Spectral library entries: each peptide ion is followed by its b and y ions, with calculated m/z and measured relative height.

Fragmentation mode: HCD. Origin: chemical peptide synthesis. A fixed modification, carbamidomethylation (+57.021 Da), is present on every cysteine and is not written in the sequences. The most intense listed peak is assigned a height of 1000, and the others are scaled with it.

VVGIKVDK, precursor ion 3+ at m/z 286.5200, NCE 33
147.113 <620> (y1)
199.144 <80> (b2)
245.155 <40> (y4^2+)
256.166 <120> (b3)
262.140 <1000> (y2)
330.208 <130> (y6^2+)
361.208 <760> (y3)
489.303 <600> (y4)
602.387 <50> (y5)
659.409 <280> (y6)

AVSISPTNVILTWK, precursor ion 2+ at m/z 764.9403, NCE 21
147.113 <50> (y1)
171.113 <270> (b2)
258.145 <340> (b3)
333.192 <110> (y2)
371.229 <210> (b4)
434.240 <180> (y3)
458.261 <500> (b5)
536.313 <280> (y9^2+)
547.324 <120> (y4)
555.314 <10> (b6)
579.830 <420> (y10^2+)
636.372 <90> (y11^2+)
660.408 <80> (y5)
679.888 <400> (y12^2+)
729.422 <30> (y13^2+)
759.476 <20> (y6)
869.473 <20> (b9)
873.519 <20> (y7)
974.567 <30> (y8)
982.557 <20> (b10)
1071.620 <1000> (y9)
1095.641 <20> (b11)
1158.652 <920> (y10)
1196.688 <10> (b12)
1271.736 <90> (y11)
1358.768 <180> (y12)

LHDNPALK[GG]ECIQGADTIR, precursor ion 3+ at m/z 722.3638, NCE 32
175.119 <160> (y1)
251.150 <550> (b2)
366.177 <180> (b3)
389.251 <300> (y3)
480.220 <310> (b4)
502.270 <80> (b8^2+)
504.278 <100> (y4)
566.791 <50> (b9^2+)
575.315 <110> (y5)
577.273 <60> (b5)
632.336 <1000> (y6)
648.310 <370> (b6)
702.849 <50> (y11^2+)
760.395 <800> (y7)
761.394 <630> (b7)
843.436 <190> (y14^2+)
873.479 <460> (y8)
1033.510 <440> (y9)
1132.575 <60> (b9)
1162.552 <470> (y10)
1404.690 <90> (y11)
1405.689 <100> (b11)

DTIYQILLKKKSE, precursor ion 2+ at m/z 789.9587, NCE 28
148.060 <40> (y1)
217.082 <270> (b2)
235.092 <90> (y2)
330.166 <450> (b3)
363.187 <440> (y3)
479.818 <20> (y8^2+)
491.282 <370> (y4)
493.229 <220> (b4)
543.848 <90> (y9^2+)
619.377 <390> (y5)
621.288 <240> (b5)
625.379 <670> (y10^2+)
672.916 <1000> (b11^2+)
681.921 <280> (y11^2+)
716.432 <370> (b12^2+)
732.461 <570> (y6)
734.372 <270> (b6)
845.545 <490> (y7)
847.456 <160> (b7)
958.630 <320> (y8)
960.540 <70> (b8)
1086.688 <200> (y9)
1216.730 <140> (b10)
1249.751 <260> (y10)
1344.825 <10> (b11)
1362.836 <20> (y11)

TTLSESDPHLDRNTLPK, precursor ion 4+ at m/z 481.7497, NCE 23
147.113 <20> (y1)
203.103 <210> (b2)
244.166 <50> (y2)
397.560 <1000> (y10^3+)
464.913 <40> (y12^3+)
478.780 <30> (y8^2+)
536.937 <390> (y14^3+)
547.309 <30> (y9^2+)
574.632 <480> (y15^3+)
595.836 <360> (y10^2+)
608.315 <20> (y16^3+)
653.349 <30> (y11^2+)
696.865 <270> (y12^2+)
734.320 <50> (b7)
761.386 <250> (y13^2+)
804.902 <430> (y14^2+)

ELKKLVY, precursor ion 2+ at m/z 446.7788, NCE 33
182.081 <1000> (y1)
243.134 <20> (b2)
281.150 <130> (y2)
325.715 <20> (y5^2+)
356.242 <40> (b6^2+)
371.229 <20> (b3)
382.257 <100> (y6^2+)
499.324 <50> (b4)
522.329 <110> (y4)
612.408 <100> (b5)
650.424 <180> (y5)
711.476 <90> (b6)

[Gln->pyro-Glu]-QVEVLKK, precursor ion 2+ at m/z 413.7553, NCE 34
147.113 <560> (y1)
211.108 <580> (b2)
244.184 <30> (y4^2+)
275.208 <1000> (y2)
308.705 <50> (y5^2+)
340.150 <650> (b3)
358.239 <40> (y6^2+)
388.292 <750> (y3)
439.219 <150> (b4)
487.360 <400> (y4)
616.403 <290> (y5)

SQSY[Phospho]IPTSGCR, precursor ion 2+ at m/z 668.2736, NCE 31
175.119 <20> (y1)
216.098 <250> (b2)
303.130 <50> (b3)
339.155 <10> (y6^2+)
392.171 <40> (y3)
479.203 <50> (y4)
546.160 <110> (b4)
580.251 <40> (y5)
677.304 <1000> (y6)
790.388 <180> (y7)
1033.417 <110> (y8)
1120.449 <390> (y9)

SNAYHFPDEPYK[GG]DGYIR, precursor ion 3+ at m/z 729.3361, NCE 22
175.119 <80> (y1)
202.082 <130> (b2)
273.119 <100> (b3)
288.203 <40> (y2)
433.230 <130> (y6^2+)
436.183 <10> (b4)
451.266 <20> (y3)
466.698 <20> (b8^2+)
508.288 <180> (y4)
514.762 <30> (y7^2+)
563.288 <1000> (y8^2+)
573.242 <100> (b5)
579.746 <100> (b10^2+)
623.315 <430> (y5)
627.809 <120> (y9^2+)
661.278 <30> (b11^2+)
685.323 <20> (y10^2+)
720.310 <210> (b6)
733.849 <160> (y11^2+)
782.347 <120> (b12^2+)
807.383 <110> (y12^2+)
839.860 <80> (b13^2+)
865.453 <210> (y6)
875.913 <120> (y13^2+)
932.390 <200> (b8)
949.903 <20> (b15^2+)
957.444 <80> (y14^2+)
992.963 <100> (y15^2+)
1006.445 <30> (b16^2+)
1028.516 <110> (y7)
1061.432 <440> (b9)
1125.569 <130> (y8)
1321.548 <70> (b11)
1466.691 <20> (y11)

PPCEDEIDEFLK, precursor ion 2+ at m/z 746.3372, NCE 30
147.113 <480> (y1)
195.113 <50> (b2)
260.197 <350> (y2)
355.143 <70> (b3)
407.265 <190> (y3)
447.234 <20> (y7^2+)
484.186 <100> (b4)
536.308 <290> (y4)
599.213 <170> (b5)
649.284 <90> (y10^2+)
651.335 <110> (y5)
697.811 <1000> (y11^2+)
728.256 <160> (b6)
764.419 <70> (y6)
841.340 <230> (b7)
893.461 <100> (y7)
956.367 <470> (b8)
1008.488 <110> (y8)
1085.409 <430> (b9)
1137.531 <90> (y9)
1232.478 <240> (b10)
1297.562 <150> (y10)
1345.562 <110> (b11)
1394.614 <130> (y11)

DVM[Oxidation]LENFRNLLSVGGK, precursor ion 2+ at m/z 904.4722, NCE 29
147.113 <190> (y1)
204.134 <260> (y2)
215.103 <120> (b2)
261.156 <1000> (y3)
360.224 <400> (y4)
362.138 <400> (b3)
447.256 <740> (y5)
475.222 <60> (b4)
560.340 <220> (y6)
568.264 <130> (b9^2+)
602.844 <80> (y11^2+)
604.265 <60> (b5)
624.806 <150> (b10^2+)
667.365 <100> (y12^2+)
681.348 <40> (b11^2+)
723.907 <140> (y13^2+)
724.864 <80> (b12^2+)
787.467 <90> (y8)
797.424 <320> (y14^2+)
846.959 <380> (y15^2+)
943.568 <70> (y9)
1021.477 <50> (b8)
1090.637 <90> (y10)
1135.520 <90> (b9)
1204.680 <210> (y11)
1248.604 <190> (b10)
1333.722 <280> (y12)
1361.688 <360> (b11)
1446.806 <110> (y13)
1448.720 <200> (b12)
1547.789 <340> (b13)
1604.810 <180> (b14)
1661.832 <110> (b15)

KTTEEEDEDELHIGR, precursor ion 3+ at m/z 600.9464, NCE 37
175.119 <140> (y1)
230.150 <80> (b2)
232.140 <660> (y2)
241.645 <460> (y4^2+)
298.187 <110> (y5^2+)
331.198 <20> (b3)
345.224 <770> (y3)
362.709 <30> (y6^2+)
420.222 <60> (y7^2+)
460.240 <40> (b4)
482.283 <1000> (y4)
484.743 <50> (y8^2+)
542.257 <60> (y9^2+)
589.283 <70> (b5)
595.367 <390> (y5)
606.778 <50> (y10^2+)
671.299 <50> (y11^2+)
718.325 <50> (b6)
724.410 <270> (y6)
728.807 <10> (b12^2+)
735.821 <20> (y12^2+)
786.345 <30> (y13^2+)
833.352 <110> (b7)
839.437 <240> (y7)
962.395 <40> (b8)
968.480 <150> (y8)
1077.422 <120> (b9)
1083.506 <220> (y9)
1206.464 <60> (b10)
1212.549 <150> (y10)
1319.548 <30> (b11)
1341.592 <140> (y11)
1470.634 <60> (y12)

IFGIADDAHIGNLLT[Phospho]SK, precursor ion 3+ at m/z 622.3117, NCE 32
147.113 <230> (y1)
234.145 <390> (y2)
261.160 <700> (b2)
318.181 <670> (b3)
669.346 <1000> (b13^2+)
717.835 <160> (y13^2+)
725.888 <230> (b14^2+)
774.377 <210> (y14^2+)
802.888 <640> (y15^2+)
803.393 <410> (b8)
812.391 <390> (y7)
876.422 <240> (y16^2+)
940.452 <150> (b9)
1224.601 <160> (b12)
1337.685 <220> (b13)